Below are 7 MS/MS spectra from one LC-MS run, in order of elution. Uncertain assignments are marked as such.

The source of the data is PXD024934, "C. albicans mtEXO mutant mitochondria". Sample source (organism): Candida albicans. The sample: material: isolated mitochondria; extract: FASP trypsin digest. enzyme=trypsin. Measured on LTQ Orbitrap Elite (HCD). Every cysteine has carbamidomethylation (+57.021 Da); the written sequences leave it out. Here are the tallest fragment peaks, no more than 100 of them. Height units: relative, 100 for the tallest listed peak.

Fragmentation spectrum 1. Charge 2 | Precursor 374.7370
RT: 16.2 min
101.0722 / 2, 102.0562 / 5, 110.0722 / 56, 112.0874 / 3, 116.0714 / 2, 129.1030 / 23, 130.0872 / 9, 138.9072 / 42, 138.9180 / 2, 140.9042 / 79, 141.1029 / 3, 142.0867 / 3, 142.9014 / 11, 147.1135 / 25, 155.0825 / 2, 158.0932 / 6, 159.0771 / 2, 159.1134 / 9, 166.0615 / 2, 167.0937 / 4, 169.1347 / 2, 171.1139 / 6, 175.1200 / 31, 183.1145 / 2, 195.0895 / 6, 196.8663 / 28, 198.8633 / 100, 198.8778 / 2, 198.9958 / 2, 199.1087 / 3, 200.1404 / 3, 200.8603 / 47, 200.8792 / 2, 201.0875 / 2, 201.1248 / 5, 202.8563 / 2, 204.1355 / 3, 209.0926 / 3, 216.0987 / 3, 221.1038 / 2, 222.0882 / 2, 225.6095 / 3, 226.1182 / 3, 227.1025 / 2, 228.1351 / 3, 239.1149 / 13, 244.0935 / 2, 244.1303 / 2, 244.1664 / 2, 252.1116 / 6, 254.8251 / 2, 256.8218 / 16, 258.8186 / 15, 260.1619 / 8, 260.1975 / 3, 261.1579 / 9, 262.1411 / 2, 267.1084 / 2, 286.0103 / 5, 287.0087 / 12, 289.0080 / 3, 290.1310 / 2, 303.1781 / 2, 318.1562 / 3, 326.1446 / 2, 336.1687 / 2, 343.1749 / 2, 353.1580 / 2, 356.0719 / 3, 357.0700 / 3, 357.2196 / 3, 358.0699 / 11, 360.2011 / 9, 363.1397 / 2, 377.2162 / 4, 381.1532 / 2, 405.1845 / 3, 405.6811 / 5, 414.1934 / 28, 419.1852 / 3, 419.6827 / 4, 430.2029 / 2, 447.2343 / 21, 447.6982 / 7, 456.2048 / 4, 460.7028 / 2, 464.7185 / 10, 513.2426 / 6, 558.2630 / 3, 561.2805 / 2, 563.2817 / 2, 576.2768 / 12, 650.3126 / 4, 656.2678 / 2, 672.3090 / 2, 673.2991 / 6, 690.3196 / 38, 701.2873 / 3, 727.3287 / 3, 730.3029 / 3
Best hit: none found

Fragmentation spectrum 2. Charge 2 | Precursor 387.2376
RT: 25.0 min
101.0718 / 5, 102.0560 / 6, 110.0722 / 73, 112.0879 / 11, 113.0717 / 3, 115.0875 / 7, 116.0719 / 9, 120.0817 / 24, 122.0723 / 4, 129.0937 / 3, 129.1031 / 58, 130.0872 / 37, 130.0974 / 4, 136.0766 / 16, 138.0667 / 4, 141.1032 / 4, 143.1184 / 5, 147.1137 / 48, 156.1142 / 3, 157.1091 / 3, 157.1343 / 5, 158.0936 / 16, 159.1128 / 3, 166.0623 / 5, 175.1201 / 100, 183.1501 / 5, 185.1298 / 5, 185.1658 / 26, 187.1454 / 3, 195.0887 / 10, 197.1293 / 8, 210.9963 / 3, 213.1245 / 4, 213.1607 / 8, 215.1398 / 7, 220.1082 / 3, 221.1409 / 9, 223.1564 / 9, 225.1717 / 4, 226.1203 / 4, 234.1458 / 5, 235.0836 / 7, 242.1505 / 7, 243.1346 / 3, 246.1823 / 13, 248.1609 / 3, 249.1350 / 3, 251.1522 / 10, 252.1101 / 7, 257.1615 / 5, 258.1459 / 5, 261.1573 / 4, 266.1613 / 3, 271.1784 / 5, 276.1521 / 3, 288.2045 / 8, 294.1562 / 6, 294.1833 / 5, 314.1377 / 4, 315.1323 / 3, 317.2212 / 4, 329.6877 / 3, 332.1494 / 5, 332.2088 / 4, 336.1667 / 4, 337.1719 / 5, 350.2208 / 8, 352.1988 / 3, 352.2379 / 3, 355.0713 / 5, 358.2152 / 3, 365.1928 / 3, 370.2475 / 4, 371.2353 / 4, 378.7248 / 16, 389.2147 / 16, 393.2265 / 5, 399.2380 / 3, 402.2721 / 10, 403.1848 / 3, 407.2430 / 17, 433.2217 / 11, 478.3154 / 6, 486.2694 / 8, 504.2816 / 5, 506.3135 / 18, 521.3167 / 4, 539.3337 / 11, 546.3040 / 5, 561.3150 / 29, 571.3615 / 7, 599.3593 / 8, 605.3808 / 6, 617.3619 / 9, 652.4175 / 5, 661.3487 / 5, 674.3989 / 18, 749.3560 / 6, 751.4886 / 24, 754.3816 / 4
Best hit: unknown

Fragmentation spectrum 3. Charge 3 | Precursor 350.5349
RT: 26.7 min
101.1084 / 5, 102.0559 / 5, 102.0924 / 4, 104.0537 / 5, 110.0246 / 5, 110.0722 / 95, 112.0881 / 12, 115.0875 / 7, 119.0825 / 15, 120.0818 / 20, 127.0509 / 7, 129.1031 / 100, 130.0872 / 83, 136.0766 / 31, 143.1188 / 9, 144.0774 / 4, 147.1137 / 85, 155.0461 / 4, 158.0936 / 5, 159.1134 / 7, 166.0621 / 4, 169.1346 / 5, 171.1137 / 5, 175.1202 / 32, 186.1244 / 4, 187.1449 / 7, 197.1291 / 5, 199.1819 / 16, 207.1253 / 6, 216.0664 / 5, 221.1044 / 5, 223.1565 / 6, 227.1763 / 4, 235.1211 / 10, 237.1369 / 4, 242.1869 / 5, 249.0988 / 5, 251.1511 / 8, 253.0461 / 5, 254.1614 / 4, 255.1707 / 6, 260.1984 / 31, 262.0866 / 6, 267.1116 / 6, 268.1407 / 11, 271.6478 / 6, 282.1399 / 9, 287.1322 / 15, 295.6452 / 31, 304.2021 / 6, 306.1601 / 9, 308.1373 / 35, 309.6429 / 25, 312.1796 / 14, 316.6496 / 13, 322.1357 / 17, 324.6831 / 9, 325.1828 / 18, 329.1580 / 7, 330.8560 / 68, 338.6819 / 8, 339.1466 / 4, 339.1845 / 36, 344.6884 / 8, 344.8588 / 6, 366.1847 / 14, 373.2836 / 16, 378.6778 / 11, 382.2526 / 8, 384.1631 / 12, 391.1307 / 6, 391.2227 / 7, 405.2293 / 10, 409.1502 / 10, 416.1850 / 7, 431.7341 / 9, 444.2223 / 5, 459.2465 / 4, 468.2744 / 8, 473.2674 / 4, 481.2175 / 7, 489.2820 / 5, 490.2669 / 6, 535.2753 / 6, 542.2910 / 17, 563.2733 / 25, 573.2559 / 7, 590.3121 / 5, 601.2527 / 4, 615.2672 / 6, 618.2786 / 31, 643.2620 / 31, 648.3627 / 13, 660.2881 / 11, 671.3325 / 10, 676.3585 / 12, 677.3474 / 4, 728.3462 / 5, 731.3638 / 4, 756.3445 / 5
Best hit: NGDRPHLLK (fairly confident, 90%)
Identified fragments: 147.1137 = y(1) | 260.1984 = y(2) | 373.2836 = y(3) | 187.1449 = y(3)^2+ | 304.2021 = y(5)^2+ | 382.2526 = y(6)^2+ | 255.1707 = y(6)^3+ | 468.2744 = y(8)^2+ | 129.1031 = y(1)-H2O | 130.0872 = y(1)-NH3 | 242.1869 = y(2)-H2O | 155.0461 = b(2)-NH3 | 660.2881 = b(6)-NH3 | 144.0774 = a(2) | 344.8588 = precursor-NH3^3+ | 329.1580 = internal GDR | 391.2227 = internal RPH | 101.1084 = imm(K) | 110.0722 = imm(H) | 112.0881 = imm(R-NH3)

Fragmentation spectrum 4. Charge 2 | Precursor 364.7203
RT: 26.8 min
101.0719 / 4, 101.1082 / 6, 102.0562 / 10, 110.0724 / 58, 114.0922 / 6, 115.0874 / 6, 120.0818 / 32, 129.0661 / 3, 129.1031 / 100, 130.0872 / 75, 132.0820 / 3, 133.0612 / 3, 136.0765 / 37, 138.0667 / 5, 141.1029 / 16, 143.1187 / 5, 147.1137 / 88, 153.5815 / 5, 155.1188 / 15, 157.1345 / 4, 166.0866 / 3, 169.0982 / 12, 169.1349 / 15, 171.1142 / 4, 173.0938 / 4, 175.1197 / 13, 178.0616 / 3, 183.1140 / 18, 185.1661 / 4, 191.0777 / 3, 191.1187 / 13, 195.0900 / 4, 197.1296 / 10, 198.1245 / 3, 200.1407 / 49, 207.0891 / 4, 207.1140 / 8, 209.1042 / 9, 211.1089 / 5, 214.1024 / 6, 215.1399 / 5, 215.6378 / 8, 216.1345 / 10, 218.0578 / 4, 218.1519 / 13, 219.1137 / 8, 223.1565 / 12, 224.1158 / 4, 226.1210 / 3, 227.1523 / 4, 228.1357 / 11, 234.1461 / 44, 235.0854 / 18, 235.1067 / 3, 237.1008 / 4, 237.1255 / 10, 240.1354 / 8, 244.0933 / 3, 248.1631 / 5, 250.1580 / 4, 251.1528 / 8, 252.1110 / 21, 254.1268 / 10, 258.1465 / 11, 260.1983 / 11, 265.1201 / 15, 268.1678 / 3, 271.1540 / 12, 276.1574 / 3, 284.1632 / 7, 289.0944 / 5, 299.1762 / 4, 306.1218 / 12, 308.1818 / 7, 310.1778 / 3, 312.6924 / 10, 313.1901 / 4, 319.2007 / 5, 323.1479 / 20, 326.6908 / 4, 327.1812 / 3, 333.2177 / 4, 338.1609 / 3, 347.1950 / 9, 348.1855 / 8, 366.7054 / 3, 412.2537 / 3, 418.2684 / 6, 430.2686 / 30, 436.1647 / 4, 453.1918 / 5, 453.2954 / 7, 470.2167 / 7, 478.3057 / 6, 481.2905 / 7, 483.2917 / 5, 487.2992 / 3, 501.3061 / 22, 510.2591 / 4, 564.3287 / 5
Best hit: NLAPVSK (leaning, 70%)
Identified fragments: 147.1137 = y(1) | 234.1461 = y(2) | 333.2177 = y(3) | 430.2686 = y(4) | 215.6378 = y(4)^2+ | 501.3061 = y(5) | 228.1357 = b(2) | 299.1762 = b(3) | 129.1031 = y(1)-H2O | 130.0872 = y(1)-NH3 | 216.1345 = y(2)-H2O | 412.2537 = y(4)-H2O | 483.2917 = y(5)-H2O | 211.1089 = b(2)-NH3 | 200.1407 = a(2) | 268.1678 = internal APV | 284.1632 = internal PVS | 101.1082 = imm(K)

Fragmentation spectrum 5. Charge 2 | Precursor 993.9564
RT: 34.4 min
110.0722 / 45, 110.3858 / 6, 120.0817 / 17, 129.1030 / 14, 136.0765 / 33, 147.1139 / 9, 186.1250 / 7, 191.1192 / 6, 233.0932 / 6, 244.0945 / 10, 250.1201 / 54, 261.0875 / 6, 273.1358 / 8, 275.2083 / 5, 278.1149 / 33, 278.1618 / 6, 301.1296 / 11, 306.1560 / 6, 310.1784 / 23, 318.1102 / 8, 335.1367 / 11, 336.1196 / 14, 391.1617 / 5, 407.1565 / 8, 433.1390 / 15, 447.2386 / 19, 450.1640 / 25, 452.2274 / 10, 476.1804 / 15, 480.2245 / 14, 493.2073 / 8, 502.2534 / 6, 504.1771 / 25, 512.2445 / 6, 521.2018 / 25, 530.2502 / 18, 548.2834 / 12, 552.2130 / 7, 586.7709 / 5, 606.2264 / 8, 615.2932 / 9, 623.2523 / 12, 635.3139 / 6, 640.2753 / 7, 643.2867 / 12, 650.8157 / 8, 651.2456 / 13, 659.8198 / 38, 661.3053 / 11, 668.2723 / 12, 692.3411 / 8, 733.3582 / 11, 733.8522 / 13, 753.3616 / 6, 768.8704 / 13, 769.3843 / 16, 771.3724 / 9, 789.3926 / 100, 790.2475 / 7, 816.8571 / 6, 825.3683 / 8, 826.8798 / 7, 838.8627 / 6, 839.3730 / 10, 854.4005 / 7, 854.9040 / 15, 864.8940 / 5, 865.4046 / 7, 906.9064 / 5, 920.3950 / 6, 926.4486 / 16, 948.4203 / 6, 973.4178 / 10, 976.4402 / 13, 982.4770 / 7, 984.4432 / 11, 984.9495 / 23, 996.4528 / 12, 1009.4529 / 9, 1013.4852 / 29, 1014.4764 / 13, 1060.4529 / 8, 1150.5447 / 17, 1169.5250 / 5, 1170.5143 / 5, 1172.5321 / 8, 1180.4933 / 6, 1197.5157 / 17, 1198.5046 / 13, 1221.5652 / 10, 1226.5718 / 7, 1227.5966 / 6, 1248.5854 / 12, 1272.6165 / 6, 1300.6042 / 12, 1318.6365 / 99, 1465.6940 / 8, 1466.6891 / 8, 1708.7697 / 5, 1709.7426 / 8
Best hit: no reliable match

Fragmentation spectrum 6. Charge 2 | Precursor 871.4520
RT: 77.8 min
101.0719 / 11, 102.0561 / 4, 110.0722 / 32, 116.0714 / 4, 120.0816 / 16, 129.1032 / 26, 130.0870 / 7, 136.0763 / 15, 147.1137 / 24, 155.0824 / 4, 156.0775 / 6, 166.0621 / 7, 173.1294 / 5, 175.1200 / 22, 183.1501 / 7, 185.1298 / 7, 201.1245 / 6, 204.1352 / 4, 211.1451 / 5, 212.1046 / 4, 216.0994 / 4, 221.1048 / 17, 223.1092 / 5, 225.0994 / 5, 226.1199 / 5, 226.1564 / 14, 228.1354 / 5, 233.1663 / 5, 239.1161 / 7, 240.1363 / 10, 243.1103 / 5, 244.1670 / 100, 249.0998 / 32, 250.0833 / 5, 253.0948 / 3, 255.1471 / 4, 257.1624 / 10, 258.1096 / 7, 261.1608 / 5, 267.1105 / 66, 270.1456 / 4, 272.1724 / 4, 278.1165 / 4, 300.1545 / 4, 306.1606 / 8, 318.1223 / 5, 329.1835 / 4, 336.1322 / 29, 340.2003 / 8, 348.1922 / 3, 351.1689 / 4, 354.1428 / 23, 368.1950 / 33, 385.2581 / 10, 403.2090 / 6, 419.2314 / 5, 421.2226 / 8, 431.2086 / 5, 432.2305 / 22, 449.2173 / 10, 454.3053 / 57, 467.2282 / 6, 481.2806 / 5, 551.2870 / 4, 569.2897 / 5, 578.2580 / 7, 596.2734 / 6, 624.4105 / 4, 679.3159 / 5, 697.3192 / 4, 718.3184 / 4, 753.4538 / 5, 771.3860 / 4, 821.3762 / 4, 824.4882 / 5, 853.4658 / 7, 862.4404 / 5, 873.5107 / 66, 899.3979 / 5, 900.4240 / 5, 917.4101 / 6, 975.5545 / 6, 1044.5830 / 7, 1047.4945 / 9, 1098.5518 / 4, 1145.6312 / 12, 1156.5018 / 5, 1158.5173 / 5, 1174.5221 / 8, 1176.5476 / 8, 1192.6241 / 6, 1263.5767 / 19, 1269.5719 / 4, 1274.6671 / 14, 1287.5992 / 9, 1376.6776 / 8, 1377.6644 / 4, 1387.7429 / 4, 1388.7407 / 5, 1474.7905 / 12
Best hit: none found
Seems to contain ions of: EHSIETGYAEGIPLPK, charge 2, m/z 870.95; its peaks: 147.1137 = y(1) | 244.1670 = y(2) | 267.1105 = b(2) | 354.1428 = b(3) | 454.3053 = y(4) | 467.2282 = b(4) | 624.4105 = y(6) | 697.3192 = b(6) | 753.4538 = y(7) | 824.4882 = y(8) | 1274.6671 = y(12) | 1387.7429 = y(13)

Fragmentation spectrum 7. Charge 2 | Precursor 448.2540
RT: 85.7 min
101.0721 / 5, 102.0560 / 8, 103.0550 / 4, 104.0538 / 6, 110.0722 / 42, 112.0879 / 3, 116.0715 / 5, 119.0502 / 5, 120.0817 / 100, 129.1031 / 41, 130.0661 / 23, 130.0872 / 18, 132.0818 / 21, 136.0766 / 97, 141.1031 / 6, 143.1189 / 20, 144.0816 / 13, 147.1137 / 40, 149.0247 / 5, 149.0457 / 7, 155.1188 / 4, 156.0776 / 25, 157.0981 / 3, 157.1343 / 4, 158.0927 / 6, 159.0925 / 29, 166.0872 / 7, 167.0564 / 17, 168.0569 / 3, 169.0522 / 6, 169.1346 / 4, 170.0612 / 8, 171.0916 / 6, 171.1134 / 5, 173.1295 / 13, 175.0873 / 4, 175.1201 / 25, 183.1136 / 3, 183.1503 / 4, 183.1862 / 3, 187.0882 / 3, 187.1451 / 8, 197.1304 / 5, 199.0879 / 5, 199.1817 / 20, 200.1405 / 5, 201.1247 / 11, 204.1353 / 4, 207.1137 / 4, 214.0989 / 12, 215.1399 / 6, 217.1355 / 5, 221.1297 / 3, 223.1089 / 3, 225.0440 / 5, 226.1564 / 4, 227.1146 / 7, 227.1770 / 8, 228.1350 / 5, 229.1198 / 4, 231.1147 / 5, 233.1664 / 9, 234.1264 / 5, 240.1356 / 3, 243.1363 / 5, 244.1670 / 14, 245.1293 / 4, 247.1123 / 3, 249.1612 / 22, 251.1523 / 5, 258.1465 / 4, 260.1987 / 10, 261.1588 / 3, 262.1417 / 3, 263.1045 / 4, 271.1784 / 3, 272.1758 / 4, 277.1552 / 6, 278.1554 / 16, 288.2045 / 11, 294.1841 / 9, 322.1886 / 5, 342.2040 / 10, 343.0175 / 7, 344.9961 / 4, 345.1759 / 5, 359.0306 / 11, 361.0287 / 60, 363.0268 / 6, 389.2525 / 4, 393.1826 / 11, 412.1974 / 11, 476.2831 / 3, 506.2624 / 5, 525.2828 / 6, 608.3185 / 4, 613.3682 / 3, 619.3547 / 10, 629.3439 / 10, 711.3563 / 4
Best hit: YLIIDMK (leaning, 75%)
Identified fragments: 147.1137 = y(1) | 278.1554 = y(2) | 393.1826 = y(3) | 506.2624 = y(4) | 619.3547 = y(5) | 277.1552 = b(2) | 129.1031 = y(1)-H2O | 130.0872 = y(1)-NH3 | 249.1612 = a(2) | 342.2040 = internal IID | 104.0538 = imm(M) | 136.0766 = imm(Y)